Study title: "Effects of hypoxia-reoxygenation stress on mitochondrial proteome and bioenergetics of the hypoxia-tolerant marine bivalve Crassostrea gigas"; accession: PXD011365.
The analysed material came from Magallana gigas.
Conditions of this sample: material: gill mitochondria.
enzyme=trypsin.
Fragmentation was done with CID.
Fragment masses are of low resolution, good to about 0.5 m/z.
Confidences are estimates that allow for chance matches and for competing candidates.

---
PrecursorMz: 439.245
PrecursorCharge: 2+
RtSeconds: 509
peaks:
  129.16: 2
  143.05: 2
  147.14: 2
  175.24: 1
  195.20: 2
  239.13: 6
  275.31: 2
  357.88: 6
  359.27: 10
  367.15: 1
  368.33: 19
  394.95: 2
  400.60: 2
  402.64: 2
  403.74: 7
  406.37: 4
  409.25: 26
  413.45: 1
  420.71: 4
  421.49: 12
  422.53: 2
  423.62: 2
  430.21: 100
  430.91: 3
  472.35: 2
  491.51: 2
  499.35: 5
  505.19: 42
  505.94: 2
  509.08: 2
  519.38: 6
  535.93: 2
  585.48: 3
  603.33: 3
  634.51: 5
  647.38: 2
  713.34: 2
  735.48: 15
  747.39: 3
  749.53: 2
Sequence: AATDIMKK
Confidence in the match: 0.99
Other contenders: n/a
Modifications: none
Formula: C37H68N10O12S
Calculated monoisotopic mass: 876.4739 Da
Intensity explained: 57%
Cleavages seen: 6 of 7
Measured neutral mass: 876.475 Da
Residues the ladder does not order: none
Labelled peaks: y1-H2O at 129.16 | b2 at 143.05 | y2 at 275.31 | b4 at 359.27 | y6(2+) at 368.33 | y7(2+) at 403.74 | y3 at 406.37 | prec-H2O(2+) at 430.21 | b5 at 472.35 | y4 at 519.38 | b6-H2O at 585.48 | b6 at 603.33 | y5 at 634.51 | y6 at 735.48